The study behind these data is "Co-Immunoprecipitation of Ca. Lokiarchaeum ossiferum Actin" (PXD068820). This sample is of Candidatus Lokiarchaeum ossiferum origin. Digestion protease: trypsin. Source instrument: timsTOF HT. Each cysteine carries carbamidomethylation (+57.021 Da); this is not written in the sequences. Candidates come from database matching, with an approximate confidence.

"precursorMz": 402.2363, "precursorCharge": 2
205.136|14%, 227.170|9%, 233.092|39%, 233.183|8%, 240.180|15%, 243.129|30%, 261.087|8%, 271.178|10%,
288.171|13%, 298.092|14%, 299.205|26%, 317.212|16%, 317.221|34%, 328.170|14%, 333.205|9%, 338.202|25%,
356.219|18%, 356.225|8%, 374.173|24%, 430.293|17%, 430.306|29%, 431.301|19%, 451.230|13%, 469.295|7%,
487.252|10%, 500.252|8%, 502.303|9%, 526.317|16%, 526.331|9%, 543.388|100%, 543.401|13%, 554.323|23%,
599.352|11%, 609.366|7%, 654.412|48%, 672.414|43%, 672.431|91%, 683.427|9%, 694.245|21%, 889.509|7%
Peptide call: MELILGK
Conf.: 98%
PTMs: none | Formula: C36H66N8O10S | Matched intensity: 48% | Backbone bonds with an ion: 4 of 6 | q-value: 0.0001 | From protein: Glycine cleavage system H protein (NEF87_003579, A0ABY6HXX6) | Protein positions: 1-7 | Measured neutral mass: 802.458 Da | Stretches of unproven order: L5-K7
Peak assignments: 233.092 -> a2, 261.087 -> b2, 317.221 -> y3, 356.219 -> internal ELI, 374.173 -> b3, 430.306 -> y4, 487.252 -> b4, 543.388 -> y5, 654.412 -> y6-H2O, 672.431 -> y6